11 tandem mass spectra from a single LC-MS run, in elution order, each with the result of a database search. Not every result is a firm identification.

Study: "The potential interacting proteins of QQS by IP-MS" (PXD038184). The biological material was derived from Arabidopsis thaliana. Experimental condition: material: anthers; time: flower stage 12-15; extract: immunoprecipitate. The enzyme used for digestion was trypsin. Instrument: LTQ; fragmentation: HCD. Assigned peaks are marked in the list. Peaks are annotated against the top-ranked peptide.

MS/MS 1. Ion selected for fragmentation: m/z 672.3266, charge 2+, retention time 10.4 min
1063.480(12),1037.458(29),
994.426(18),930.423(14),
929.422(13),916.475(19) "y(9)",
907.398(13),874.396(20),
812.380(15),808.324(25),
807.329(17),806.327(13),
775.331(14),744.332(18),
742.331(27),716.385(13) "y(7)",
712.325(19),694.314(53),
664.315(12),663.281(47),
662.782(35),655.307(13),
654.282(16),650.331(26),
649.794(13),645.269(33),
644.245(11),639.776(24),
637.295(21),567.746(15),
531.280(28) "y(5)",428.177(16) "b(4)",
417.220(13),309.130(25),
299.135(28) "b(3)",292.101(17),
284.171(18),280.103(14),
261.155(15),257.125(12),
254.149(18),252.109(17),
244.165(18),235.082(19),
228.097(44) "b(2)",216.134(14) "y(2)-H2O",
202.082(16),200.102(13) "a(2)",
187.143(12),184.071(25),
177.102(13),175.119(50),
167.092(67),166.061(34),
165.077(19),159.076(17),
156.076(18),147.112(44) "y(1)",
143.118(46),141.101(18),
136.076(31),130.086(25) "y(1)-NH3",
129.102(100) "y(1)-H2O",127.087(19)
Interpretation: (+27.99)-AQAEAEGKPAESK (85%)
Matched intensity: 23%
Cleavages seen: 6 of 12
Observed mass: 1342.639 Da

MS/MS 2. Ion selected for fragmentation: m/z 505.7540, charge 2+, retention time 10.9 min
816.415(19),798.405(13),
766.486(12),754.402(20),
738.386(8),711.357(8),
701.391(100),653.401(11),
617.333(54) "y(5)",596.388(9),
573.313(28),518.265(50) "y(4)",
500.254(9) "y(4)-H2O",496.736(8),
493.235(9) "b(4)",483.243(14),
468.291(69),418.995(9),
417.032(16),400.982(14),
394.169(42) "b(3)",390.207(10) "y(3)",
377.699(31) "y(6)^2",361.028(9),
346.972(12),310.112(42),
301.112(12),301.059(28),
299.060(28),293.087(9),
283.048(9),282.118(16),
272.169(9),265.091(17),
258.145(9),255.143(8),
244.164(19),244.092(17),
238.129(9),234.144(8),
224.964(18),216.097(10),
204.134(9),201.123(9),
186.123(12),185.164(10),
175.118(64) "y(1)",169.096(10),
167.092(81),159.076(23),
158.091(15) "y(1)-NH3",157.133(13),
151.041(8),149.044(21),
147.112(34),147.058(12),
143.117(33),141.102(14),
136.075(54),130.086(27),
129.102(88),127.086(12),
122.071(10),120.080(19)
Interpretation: (+27.99)-VEHVQQSR (85%)
Matched intensity: 20%
Cleavages seen: 5 of 7
Observed mass: 1009.493 Da

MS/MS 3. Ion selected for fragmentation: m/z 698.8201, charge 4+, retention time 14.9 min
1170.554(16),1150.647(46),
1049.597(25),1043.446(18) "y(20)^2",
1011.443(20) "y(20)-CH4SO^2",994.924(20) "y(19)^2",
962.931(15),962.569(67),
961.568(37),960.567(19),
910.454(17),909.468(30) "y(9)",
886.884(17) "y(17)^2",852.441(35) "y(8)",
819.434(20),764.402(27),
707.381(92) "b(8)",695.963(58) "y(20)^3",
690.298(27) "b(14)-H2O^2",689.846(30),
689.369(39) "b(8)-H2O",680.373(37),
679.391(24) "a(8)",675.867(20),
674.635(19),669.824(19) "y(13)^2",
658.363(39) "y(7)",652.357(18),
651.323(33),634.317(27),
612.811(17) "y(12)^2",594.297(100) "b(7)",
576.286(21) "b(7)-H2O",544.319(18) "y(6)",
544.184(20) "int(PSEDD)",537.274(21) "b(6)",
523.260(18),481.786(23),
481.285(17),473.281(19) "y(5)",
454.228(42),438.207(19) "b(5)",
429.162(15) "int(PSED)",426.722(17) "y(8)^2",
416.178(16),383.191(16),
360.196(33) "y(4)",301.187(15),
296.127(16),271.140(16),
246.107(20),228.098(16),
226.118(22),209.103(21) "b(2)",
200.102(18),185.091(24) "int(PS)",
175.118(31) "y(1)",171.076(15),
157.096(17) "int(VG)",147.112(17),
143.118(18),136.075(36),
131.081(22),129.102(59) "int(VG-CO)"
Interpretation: AHGTAVGLPSEDDM(+15.99)GNSEVGH(+57.02)NALGAGR (45%); else AHGTAVGLPSEDDM(+15.99)GNSE(+57.02)VGHNALGAGR (15%); else AHGTAVGLPSED(+57.02)DM(+15.99)GNSEVGHNALGAGR (10%); else AHGTAVGLPSEDD(+57.02)M(+15.99)GNSEVGHNALGAGR (10%)
Same sequence; the site is what is uncertain.
Observed mass: 2791.251 Da

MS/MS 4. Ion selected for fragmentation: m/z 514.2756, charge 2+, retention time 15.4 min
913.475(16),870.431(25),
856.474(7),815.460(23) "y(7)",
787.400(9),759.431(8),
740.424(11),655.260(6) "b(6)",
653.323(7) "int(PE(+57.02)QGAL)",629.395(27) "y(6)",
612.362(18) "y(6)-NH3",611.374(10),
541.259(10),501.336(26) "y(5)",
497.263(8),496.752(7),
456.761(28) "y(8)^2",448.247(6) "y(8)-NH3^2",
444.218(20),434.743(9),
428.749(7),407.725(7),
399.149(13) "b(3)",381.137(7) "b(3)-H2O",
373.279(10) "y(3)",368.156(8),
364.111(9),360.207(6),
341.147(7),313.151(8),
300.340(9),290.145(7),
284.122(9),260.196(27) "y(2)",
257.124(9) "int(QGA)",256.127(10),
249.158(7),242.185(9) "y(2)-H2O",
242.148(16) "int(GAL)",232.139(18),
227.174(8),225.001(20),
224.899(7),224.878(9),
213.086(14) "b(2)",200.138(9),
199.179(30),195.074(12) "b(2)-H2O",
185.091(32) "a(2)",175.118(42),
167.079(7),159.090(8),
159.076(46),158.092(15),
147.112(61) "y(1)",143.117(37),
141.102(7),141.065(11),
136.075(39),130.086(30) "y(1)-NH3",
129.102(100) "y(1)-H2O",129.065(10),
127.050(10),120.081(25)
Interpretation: DPE(+57.02)QGALLK (90%)
Matched intensity: 45%
Cleavages seen: 7 of 8
Observed mass: 1026.537 Da

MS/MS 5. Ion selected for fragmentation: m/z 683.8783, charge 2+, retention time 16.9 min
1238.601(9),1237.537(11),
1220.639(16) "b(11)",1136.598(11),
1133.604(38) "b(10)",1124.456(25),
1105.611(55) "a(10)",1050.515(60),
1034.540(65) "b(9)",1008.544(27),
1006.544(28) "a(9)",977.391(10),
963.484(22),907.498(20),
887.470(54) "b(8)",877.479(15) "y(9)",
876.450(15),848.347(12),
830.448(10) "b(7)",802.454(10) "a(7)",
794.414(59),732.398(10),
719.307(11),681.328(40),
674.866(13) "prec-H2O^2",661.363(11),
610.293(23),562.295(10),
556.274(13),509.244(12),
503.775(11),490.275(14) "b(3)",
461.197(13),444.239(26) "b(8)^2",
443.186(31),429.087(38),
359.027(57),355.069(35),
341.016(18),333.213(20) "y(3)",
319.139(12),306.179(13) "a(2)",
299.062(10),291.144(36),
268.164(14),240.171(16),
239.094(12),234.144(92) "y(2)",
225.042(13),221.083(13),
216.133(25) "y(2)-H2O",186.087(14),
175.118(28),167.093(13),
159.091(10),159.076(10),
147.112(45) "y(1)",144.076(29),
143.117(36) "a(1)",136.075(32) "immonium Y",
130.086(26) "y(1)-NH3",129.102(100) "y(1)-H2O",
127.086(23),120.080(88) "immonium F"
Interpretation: (+57.02)-LYRPGSVGFVSK (55%)
Observed mass: 1365.742 Da

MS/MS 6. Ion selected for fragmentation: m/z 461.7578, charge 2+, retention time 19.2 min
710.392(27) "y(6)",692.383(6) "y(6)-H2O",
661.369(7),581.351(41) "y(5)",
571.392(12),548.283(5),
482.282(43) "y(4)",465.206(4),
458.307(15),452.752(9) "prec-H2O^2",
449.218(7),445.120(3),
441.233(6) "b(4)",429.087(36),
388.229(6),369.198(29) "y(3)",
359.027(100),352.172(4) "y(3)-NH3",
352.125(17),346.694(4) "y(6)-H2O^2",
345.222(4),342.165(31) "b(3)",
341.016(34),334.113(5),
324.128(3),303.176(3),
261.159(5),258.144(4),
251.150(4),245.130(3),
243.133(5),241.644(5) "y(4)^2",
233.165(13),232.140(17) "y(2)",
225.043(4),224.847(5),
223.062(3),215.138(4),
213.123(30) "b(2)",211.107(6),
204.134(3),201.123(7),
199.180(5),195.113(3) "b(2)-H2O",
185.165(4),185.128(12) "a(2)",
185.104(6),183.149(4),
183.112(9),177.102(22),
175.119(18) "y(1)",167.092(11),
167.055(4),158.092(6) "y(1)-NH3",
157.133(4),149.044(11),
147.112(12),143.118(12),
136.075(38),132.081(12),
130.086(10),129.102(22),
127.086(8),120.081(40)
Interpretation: (+27.99)-ALEVIHGR (85%)
Matched intensity: 34%
Cleavages seen: 6 of 7
Observed mass: 921.501 Da

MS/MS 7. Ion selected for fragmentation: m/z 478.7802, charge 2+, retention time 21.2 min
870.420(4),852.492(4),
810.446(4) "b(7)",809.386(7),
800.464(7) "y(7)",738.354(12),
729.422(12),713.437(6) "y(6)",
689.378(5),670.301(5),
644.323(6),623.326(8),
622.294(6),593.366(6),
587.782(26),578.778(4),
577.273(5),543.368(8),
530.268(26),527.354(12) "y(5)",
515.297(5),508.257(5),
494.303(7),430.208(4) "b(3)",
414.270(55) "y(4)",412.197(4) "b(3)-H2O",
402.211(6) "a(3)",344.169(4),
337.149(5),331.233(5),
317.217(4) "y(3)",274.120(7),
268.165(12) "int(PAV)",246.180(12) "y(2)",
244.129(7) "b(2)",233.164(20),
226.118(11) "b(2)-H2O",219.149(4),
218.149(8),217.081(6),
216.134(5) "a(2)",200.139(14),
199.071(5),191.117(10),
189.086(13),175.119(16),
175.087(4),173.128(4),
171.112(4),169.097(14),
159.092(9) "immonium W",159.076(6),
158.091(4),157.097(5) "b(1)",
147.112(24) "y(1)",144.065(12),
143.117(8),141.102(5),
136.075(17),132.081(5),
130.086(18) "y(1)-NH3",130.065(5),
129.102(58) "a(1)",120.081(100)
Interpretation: (+27.99)-KSWIPAVK (80%); else K(+27.99)SWIPAVK (10%)
Same sequence; the site is what is uncertain.
Observed mass: 955.546 Da

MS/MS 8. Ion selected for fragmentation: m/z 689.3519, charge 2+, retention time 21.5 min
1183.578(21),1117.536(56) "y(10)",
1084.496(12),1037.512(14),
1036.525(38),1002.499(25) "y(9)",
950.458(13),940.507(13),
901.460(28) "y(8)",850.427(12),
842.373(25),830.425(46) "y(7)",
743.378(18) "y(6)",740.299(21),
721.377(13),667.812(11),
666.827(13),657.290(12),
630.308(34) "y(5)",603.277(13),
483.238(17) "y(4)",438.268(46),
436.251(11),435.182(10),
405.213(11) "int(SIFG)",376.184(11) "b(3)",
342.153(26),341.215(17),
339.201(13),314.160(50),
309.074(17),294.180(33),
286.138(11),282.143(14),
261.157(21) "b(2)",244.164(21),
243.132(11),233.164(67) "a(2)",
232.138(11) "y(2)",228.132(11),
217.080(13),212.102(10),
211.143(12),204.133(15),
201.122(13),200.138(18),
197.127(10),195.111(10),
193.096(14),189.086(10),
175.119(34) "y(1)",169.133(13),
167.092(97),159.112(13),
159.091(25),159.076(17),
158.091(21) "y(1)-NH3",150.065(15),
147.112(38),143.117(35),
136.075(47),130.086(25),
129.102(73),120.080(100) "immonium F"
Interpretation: FIDTASIFGH(+57.02)GR (75%)
Observed mass: 1376.689 Da

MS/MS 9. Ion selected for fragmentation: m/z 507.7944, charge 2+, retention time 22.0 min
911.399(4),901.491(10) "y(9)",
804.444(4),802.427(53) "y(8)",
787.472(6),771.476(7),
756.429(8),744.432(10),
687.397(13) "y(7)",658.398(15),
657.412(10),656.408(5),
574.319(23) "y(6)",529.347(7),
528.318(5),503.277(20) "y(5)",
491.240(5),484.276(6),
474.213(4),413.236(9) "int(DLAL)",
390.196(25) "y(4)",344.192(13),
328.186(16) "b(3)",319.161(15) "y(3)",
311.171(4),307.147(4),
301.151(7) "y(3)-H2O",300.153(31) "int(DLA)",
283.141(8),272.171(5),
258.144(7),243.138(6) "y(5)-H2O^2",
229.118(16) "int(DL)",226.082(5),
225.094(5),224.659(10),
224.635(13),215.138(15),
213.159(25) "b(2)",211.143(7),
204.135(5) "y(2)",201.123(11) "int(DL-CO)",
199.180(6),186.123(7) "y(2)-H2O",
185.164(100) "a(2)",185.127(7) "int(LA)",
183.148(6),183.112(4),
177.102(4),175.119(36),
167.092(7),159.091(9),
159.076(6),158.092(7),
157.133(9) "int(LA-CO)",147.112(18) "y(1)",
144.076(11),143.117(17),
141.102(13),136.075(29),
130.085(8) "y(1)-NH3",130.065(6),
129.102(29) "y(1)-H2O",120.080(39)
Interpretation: LVDLALAS(+27.99)GK (90%)
Matched intensity: 54%
Cleavages seen: 9 of 9
Observed mass: 1013.574 Da

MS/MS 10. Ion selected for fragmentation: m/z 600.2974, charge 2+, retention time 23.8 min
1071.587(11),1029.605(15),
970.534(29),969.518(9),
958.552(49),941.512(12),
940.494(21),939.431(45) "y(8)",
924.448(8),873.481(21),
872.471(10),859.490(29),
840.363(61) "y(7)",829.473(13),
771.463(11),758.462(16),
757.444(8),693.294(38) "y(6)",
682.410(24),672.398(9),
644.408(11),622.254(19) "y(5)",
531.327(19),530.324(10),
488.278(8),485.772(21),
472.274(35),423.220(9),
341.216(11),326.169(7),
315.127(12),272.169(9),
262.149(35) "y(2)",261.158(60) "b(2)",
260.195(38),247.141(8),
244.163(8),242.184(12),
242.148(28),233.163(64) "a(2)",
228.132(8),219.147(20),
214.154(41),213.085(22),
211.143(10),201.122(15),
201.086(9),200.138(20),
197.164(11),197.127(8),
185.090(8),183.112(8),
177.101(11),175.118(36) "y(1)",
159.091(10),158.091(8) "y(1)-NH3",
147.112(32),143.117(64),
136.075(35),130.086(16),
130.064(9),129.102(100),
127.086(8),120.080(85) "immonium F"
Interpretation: FLVFAC(+71.04)ADSR (70%)
Observed mass: 1198.580 Da

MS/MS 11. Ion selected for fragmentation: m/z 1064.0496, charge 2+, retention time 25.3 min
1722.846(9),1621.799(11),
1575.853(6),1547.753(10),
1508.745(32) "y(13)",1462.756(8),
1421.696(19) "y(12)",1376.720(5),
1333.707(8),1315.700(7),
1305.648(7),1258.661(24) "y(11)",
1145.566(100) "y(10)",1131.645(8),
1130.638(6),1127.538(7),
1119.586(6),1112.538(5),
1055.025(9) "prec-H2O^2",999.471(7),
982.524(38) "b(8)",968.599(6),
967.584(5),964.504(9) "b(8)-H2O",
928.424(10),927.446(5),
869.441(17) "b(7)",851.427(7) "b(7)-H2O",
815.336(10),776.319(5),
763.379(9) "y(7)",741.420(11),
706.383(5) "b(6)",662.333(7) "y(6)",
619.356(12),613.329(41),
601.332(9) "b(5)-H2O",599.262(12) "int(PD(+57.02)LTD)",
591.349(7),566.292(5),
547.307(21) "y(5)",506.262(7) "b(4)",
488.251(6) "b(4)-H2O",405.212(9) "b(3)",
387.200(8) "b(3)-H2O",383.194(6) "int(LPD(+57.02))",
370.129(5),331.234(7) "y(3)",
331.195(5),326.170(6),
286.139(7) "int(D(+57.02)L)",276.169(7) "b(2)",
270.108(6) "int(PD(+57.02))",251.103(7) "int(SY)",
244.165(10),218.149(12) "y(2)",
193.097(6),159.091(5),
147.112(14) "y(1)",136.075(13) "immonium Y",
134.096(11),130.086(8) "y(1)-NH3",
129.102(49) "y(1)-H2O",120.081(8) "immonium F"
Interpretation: KFETLSYLPD(+57.02)LTDSELAK (70%)
Observed mass: 2126.085 Da